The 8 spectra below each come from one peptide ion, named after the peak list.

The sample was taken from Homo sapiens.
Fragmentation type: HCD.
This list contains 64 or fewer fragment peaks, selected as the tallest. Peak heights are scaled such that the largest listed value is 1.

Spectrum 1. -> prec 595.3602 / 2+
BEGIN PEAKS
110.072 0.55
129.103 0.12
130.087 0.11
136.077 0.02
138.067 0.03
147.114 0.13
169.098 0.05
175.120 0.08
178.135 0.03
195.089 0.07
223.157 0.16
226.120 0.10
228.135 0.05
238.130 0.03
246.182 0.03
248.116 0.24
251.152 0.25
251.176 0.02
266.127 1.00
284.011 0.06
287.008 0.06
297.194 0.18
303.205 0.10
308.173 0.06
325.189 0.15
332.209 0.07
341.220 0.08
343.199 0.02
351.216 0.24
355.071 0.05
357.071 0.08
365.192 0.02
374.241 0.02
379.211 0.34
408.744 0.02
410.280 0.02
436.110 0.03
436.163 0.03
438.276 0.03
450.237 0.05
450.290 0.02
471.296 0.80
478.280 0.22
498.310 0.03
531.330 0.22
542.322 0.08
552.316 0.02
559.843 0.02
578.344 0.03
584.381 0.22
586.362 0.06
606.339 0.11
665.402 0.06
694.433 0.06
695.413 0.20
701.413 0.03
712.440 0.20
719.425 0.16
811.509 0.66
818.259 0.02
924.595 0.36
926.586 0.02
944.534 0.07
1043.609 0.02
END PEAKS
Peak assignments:
imm H: 110.072
y_1-H2O: 129.103
y_1-NH3: 130.087
y_1: 147.114
internal PA: 169.098
internal GH: 195.089
internal HL-CO: 223.157
internal PAG: 226.120
internal VQ: 228.135
a_3: 238.130
y_2: 246.182
b_3-H2O: 248.116
internal HL: 251.152
b_3: 266.127
y_3: 303.205
internal GHL: 308.173
internal PAGV: 325.189
internal LVQ: 341.220
a_4: 351.216
y_4: 374.241
b_4: 379.211
b_8 2+: 408.744
internal VQLP: 438.276
y_5: 471.296
b_5: 478.280
y_10 2+: 531.330
y_11 2+: 559.843
a_6: 578.344
y_6: 584.381
b_6: 606.339
y_7-NH3: 695.413
b_7-H2O: 701.413
y_7: 712.440
b_7: 719.425
y_8: 811.509
y_9: 924.595
b_10: 944.534
b_11: 1043.609
Peptide call: AGHLVQLPAGVK
ID confidence: 0.99
Could also be: nothing close

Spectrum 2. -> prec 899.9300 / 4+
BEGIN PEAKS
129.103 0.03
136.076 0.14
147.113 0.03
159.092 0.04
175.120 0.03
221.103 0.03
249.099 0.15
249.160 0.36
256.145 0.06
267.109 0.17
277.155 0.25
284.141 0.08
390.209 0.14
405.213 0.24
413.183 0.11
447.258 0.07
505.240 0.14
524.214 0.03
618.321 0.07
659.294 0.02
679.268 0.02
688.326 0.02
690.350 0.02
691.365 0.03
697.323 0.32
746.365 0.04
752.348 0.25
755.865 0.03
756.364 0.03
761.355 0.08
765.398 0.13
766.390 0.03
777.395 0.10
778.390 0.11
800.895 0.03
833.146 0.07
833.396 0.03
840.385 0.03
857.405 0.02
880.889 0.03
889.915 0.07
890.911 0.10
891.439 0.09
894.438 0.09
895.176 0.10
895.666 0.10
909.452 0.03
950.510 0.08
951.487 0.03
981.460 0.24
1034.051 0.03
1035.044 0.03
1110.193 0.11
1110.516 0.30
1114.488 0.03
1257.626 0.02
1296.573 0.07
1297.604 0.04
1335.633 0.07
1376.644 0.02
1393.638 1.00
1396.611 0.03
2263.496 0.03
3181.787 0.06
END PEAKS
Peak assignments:
imm Y: 136.076
imm W: 159.092
y_1: 175.120
internal HE-H2O: 249.099
internal LY-CO: 249.160
internal PW-CO: 256.145
internal HE: 267.109
internal LY: 277.155
internal PW: 284.141
y_3: 390.209
internal YIQ: 405.213
internal PWE: 413.183
y_4: 505.240
y_5: 618.321
y_11-H2O 2+: 688.326
y_11 2+: 697.323
y_12-H2O 2+: 752.348
y_12 2+: 761.355
y_6: 765.398
y_14-NH3 2+: 890.911
y_7: 894.438
p-NH3 4+: 895.666
y_8: 981.460
y_9: 1110.516
y_10: 1296.573
y_11: 1393.638
Peptide call: GM(ox)SHEEDQLIPNLYRYIQPWESEFIDSQR
ID confidence: 0.90
Could also be: nothing close

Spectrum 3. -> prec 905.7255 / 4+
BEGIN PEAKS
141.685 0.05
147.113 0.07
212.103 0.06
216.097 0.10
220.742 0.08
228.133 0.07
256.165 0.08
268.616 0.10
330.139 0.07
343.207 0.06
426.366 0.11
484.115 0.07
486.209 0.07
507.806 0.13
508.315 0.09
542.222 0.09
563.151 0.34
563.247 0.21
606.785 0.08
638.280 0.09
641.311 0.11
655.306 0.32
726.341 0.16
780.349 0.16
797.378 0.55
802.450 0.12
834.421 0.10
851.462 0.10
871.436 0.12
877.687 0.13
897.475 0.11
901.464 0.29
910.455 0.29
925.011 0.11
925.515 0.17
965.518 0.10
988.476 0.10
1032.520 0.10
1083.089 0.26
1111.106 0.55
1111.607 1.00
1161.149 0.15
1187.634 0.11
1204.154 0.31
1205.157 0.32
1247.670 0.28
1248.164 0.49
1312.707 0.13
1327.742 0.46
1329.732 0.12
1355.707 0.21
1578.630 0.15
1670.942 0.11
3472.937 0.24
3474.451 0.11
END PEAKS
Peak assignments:
y_1: 147.113
b_2: 212.103
internal IAA: 256.165
y_8 2+: 507.806
b_5: 542.222
b_6-NH3: 638.280
b_6: 655.306
b_7: 726.341
b_8-NH3: 780.349
b_8: 797.378
b_9: 910.455
y_19 2+: 1111.106
y_19 2+ M+1: 1111.607
y_21 2+: 1204.154
y_22 2+: 1247.670
y_22 2+ M+1: 1248.164
y_11: 1327.742
Peptide call: PNSENIAAISQSSVGSDLFVFKPSEPRPLYIQK isolated at M+1
ID confidence: 0.85
Could also be: PNSENIAAISQ(deam)SSVGSDLFVFKPSEPRPLYIQK 0.05

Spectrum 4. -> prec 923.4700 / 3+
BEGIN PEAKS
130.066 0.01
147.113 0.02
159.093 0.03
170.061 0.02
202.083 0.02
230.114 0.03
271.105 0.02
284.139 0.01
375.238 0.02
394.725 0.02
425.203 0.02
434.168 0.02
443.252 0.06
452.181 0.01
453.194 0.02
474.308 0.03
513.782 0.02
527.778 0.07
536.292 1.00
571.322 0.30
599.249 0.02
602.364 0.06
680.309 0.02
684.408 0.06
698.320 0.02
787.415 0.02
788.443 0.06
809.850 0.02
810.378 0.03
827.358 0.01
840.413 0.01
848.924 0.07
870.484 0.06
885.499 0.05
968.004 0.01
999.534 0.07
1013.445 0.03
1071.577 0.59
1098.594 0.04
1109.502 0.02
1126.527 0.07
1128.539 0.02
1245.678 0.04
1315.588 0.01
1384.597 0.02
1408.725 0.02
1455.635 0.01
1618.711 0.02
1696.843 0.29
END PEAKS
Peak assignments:
y_1: 147.113
imm W: 159.093
internal NSSY: 452.181
b_9-H2O 2+: 527.778
y_5: 571.322
b_5-NH3: 599.249
y_6: 684.408
y_14-NH3 2+: 840.413
y_14 2+: 848.924
y_7: 870.484
y_8: 999.534
y_9: 1098.594
y_10: 1245.678
y_11: 1408.725
y_14: 1696.843
Peptide call: (carb)-EQMLAIQSKNSSYFVEWIPNNVK
ID confidence: 0.90
Could also be: nothing close

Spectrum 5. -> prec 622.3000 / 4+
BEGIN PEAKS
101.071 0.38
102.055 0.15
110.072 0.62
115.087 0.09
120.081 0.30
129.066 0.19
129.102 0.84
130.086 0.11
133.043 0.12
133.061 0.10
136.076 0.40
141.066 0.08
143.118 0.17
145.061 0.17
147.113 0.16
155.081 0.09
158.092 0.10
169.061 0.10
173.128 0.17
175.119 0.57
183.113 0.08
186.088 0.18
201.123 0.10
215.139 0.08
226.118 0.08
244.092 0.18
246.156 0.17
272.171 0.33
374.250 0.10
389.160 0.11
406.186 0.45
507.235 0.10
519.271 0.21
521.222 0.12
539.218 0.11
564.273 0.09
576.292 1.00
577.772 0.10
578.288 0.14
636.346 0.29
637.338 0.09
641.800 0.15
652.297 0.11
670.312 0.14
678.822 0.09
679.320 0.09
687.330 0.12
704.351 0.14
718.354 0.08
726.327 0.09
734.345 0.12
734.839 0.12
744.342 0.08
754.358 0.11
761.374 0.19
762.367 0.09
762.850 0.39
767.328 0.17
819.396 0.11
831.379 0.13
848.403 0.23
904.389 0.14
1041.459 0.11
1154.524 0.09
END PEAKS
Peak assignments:
a_2: 101.071
imm E: 102.055
imm H: 110.072
b_2: 129.066
imm C(cam): 133.043
internal GS: 145.061
a_3: 158.092
internal LS-CO: 173.128
y_1: 175.119
internal LS-H2O: 183.113
b_3: 186.088
internal LS: 201.123
y_2: 246.156
y_3-NH3: 389.160
y_3: 406.186
y_4: 519.271
b_10 2+: 521.222
b_6: 539.218
y_5: 576.292
b_11 2+: 577.772
b_12 2+: 641.800
b_7: 652.297
b_13 2+: 670.312
y_6-NH3: 687.330
y_6: 704.351
b_14 2+: 734.345
y_7-NH3: 744.342
y_7: 761.374
b_15 2+: 762.850
b_8: 767.328
b_16 2+: 819.396
y_8-NH3: 831.379
y_8: 848.403
b_9: 904.389
b_10: 1041.459
b_11: 1154.524
Peptide call: GAGSEHIDHHIQGQGLSGQGLC(cam)AR isolated at M+1
ID confidence: 0.90
Could also be: nothing close

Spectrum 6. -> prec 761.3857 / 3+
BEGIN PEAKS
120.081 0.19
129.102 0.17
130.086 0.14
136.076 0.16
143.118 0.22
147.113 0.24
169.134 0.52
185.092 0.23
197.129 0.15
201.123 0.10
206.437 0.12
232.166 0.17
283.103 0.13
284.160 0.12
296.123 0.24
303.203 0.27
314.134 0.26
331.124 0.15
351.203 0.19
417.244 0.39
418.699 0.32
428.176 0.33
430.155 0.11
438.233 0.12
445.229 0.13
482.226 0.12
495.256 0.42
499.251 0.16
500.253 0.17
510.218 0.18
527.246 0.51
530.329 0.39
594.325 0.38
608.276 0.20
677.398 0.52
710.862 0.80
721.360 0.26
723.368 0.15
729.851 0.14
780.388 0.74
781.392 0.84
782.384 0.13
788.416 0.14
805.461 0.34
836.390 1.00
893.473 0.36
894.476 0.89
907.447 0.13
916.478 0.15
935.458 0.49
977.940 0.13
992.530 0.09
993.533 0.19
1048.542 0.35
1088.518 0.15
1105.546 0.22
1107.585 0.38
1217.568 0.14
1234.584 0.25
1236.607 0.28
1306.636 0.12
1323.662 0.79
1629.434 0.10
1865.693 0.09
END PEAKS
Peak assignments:
imm F: 120.081
y_1-H2O: 129.102
y_1-NH3: 130.086
y_1: 147.113
internal VPS: 284.160
internal PSE-H2O: 296.123
internal PSE: 314.134
internal SEN: 331.124
y_3: 351.203
internal PSEN: 428.176
y_4: 438.233
y_5: 495.256
internal PSENV: 527.246
y_6: 594.325
b_5: 608.276
y_7: 723.368
y_8: 780.388
y_9: 893.473
Peptide call: (ac)-FFDGVRVPSENVLGEVGSGFK
ID confidence: 0.98
Could also be: nothing close

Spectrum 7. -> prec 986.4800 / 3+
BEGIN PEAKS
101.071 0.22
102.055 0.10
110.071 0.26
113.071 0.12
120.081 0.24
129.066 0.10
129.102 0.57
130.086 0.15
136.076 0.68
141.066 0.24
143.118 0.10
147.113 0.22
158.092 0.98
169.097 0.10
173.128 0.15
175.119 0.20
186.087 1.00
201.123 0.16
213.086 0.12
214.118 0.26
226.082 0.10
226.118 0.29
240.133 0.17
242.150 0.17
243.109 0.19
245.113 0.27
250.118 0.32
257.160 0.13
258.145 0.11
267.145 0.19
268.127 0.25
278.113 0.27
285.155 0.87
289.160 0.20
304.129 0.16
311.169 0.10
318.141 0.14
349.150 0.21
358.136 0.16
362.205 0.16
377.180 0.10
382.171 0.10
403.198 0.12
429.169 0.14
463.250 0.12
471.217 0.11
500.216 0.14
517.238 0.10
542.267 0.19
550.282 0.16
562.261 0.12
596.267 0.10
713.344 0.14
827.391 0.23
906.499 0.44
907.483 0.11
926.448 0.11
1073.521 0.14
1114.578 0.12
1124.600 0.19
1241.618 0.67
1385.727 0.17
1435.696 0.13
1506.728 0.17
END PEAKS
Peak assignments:
imm Q: 101.071
imm H: 110.071
imm F: 120.081
internal AG: 129.066
y_1-H2O: 129.102
y_1-NH3: 130.086
imm Y: 136.076
y_1: 147.113
a_2: 158.092
internal PA: 169.097
b_2: 186.087
internal VN: 214.118
internal QI: 242.150
internal NQ: 243.109
internal NY-CO: 250.118
a_3: 257.160
y_2-NH3: 258.145
b_3-H2O: 267.145
b_3-NH3: 268.127
internal NY: 278.113
b_3: 285.155
internal NYA: 349.150
internal DNQ: 358.136
y_3: 362.205
internal VNY: 377.180
b_4-NH3: 382.171
internal ADNQ: 429.169
y_4: 463.250
internal DNQI: 471.217
y_5: 550.282
b_5: 562.261
y_6: 713.344
y_7: 827.391
y_8: 926.448
y_9: 1073.521
y_11: 1241.618
y_13: 1435.696
y_14: 1506.728
Peptide call: NAVNYAADNQIYIAGHPAFVNYSTSQK isolated at M+1
ID confidence: 0.90
Could also be: nothing close

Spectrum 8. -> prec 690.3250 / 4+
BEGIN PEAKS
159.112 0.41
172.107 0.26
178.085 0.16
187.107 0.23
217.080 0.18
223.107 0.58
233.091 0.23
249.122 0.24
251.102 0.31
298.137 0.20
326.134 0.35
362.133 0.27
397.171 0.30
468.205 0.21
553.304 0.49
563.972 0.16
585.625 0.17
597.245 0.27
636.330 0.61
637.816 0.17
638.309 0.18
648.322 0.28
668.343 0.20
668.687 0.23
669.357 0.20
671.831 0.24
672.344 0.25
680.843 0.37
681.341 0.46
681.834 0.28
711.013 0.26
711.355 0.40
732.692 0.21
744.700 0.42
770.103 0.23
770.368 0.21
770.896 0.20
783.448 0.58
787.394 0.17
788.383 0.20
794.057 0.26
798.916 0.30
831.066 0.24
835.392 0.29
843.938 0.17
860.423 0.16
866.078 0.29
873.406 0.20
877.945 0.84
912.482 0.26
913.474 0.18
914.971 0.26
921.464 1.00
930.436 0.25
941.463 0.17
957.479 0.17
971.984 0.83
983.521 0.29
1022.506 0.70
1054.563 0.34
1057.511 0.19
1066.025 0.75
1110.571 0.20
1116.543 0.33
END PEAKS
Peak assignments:
internal SE: 217.080
a_2: 223.107
b_2-H2O: 233.091
internal FT: 249.122
b_2: 251.102
b_3-H2O: 362.133
y_17 3+: 585.625
y_12-NH3 2+: 636.330
y_19 3+: 648.322
y_21 3+: 711.013
b_20 3+: 732.692
y_22 3+: 744.700
y_15 2+: 798.916
y_17 2+: 877.945
y_18 2+: 921.464
y_19 2+: 971.984
y_20 2+: 1022.506
y_21-NH3 2+: 1057.511
y_21 2+: 1066.025
y_22 2+: 1116.543
Peptide call: YSEFTSTTSGTGHNQTRALRASESGI
ID confidence: 0.90
Could also be: nothing close